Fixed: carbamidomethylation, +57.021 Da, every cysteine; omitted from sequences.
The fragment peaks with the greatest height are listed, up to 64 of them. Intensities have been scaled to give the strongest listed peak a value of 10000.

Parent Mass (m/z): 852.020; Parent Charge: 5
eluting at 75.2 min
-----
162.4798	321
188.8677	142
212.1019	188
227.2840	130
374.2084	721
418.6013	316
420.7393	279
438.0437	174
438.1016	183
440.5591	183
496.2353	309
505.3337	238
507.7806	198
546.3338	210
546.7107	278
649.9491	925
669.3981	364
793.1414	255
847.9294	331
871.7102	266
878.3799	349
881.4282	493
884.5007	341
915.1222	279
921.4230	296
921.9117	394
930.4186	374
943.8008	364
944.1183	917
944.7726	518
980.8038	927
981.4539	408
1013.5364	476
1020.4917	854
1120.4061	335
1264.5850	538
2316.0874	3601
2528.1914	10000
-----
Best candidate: RLQLGTSQEGQTQSTLPNPCHGHLLLPEGDEDESSLRR - 60%
Annotation: 212.1019: int PN | 374.2084: y6++ | 496.2353: y8++ | 669.3981: b6+ | 884.5007: b8+ | 943.8008: y25+++ | 1013.5364: b9+ | 1264.5850: b23++ | 2316.0874: b21-H2O+ | 2528.1914: b23+

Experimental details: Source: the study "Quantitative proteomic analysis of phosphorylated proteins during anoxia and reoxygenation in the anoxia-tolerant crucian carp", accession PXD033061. Sample: Carassius carassius. Recorded for this sample: material: brain; extract: phosphopeptides (TiO2 enrichment). The sample was digested using trypsin. Recorded on Q Exactive.